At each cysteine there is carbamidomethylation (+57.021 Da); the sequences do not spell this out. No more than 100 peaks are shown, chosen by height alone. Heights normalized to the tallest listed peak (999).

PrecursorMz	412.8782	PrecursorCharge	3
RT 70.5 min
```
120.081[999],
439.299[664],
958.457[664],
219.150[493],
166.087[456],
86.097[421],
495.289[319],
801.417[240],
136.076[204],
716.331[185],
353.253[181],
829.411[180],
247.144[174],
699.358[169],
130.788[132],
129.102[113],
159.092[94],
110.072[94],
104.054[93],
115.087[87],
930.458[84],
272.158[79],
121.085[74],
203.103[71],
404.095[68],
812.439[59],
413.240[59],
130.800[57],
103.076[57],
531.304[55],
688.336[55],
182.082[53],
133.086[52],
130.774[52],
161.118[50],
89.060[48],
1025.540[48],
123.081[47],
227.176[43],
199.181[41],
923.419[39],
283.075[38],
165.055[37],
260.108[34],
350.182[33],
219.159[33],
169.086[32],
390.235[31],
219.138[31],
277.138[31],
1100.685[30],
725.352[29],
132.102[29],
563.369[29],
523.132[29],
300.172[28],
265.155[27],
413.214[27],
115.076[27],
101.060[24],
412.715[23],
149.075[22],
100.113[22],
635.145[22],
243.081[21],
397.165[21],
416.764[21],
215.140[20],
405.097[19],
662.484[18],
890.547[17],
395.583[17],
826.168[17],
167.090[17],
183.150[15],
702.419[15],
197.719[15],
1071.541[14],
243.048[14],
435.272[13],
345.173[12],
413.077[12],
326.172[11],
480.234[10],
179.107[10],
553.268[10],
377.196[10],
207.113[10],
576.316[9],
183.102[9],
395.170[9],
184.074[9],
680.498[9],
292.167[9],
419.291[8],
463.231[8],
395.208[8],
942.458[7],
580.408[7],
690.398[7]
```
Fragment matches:
y1	166.087
b2	260.108
b3	397.165
b4	553.268
b4^2+	277.138
b5	716.331
b6	829.411
b7	958.457
b8	1071.541
b2-NH3	243.081
a5	688.336
a6	801.417
a7	930.458
immonium L/I	86.097
immonium M	104.054
immonium H	110.072
immonium F	120.081
immonium Y	136.076
immonium F isotope	121.085
y1 isotope	167.090
Putative peptide: MQHRYIELF
Estimated confidence: 99%
Molecular formula: C57H85N15O14S | Mass error: +0.5 ppm | Matched intensity: 47% | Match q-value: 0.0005
Likely interfering peptide: HPLDLVKIRF [z=3] - y3 435.272, b4 463.231, y4 563.369, b5 576.316, y7 890.547, y9 1100.685

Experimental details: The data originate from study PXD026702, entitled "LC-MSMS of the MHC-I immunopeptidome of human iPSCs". Taxonomy: Homo sapiens. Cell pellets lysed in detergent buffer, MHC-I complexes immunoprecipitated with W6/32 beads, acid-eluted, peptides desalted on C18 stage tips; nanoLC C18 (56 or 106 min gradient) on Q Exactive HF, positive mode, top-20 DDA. The workflow contained no protease digestion step. The spectra were recorded on Q Exactive HF.